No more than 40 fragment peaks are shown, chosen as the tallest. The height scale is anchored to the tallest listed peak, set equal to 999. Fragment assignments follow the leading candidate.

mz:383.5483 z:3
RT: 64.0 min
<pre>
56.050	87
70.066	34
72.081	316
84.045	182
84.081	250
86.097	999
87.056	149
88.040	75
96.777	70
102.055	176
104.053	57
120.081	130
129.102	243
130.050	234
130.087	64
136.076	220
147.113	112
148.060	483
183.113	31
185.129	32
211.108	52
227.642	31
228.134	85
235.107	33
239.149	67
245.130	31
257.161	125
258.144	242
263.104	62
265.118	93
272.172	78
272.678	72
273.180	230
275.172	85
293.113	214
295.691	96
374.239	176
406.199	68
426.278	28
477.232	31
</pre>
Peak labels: 72.081 = immonium V | 84.045 = immonium E-H2O | 84.081 = immonium K-NH3 | 86.097 = immonium L/I | 87.056 = immonium N | 102.055 = immonium E | 129.102 = y1-H2O | 130.087 = y1-NH3 | 136.076 = immonium Y | 147.113 = y1 | 185.129 = int(LA) | 228.134 = int(NI) | 257.161 = y2-H2O | 258.144 = y2-NH3 | 265.118 = a2 | 275.172 = y2 | 293.113 = b2 | 374.239 = y3 | 406.199 = b3 | 477.232 = b4
Candidate sequences:
  YELAANIVQK | 99%
Modifications: none | Intensity explained: 66% | Bonds covered: 6 of 9 | From protein: N-acetylmuramoyl-L-alanine amidase LytC (lytC, Q02114) | Residues: 230-239 | Residues the ladder does not order: Y1-E2, A5-I7

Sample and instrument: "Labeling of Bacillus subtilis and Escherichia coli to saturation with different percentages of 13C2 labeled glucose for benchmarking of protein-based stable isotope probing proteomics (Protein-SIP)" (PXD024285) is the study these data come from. Species listed for the study: Escherichia coli and Bacillus subtilis subsp. subtilis 6051-HGW. Experimental condition: strain: ATCC 6051; material: cells; medium: Bacillus minimal medium with glucose; treatment: glucose-2-13C labeling; dose: 0% 13C2 glucose (natural abundance). Enzyme used for proteolysis: trypsin. Precursors were fragmented using HCD; instrument: Q Exactive Plus.